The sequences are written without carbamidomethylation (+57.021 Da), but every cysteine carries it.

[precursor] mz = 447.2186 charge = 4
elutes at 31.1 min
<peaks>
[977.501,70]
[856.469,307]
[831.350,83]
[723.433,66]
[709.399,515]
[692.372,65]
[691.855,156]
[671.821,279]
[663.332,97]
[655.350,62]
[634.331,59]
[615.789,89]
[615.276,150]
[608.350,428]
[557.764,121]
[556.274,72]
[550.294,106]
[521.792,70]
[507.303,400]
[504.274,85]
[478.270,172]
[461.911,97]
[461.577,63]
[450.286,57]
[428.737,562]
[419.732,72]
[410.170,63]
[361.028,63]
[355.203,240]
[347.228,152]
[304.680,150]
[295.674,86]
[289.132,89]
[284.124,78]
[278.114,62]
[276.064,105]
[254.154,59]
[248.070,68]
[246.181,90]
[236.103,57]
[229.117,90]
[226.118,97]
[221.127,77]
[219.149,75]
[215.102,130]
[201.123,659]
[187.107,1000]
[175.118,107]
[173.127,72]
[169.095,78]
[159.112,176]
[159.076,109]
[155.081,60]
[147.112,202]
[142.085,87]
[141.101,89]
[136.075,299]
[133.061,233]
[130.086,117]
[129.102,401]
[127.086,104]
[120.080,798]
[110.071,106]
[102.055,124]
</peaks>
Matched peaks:
175.118  y1
450.286  y3
507.303  y4
254.154  y4^2
608.350  y5
304.680  y5^2
709.399  y6
355.203  y6^2
856.469  y7
428.737  y7^2
478.270  y8^2
521.792  y9^2
550.294  y10^2
691.855  y13^2
461.577  y13^3
504.274  y14^3
276.064  b2
295.674  y5-H2O^2
692.372  y6-NH3
419.732  y7-H2O^2
634.331  y12-H2O^2
248.070  a2
127.086  internal PG-CO
155.081  internal PG
159.076  internal TG
159.112  internal SV-CO
169.095  internal SV-H2O
187.107  internal SV
284.124  internal PGE
289.132  internal CK
102.055  imm. E
120.080  imm. F
461.911  y13^3 M+1
Call: DCKPGEGSVFTTGFKR
Estimated confidence: 99%
Could also be: nothing close
Modifications: only the fixed ones
Calculated monoisotopic mass: 1784.8516 Da
Precursor error: -3.5 ppm
Protein match: Steryl-sulfatase (STS, P08842)
Observed mass: 1784.845 Da

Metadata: In terms of species, the sample is from Homo sapiens. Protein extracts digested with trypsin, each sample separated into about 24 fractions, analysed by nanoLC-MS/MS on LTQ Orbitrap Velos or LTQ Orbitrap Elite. The peptides result from digestion with trypsin. Which fragmentation method? HCD.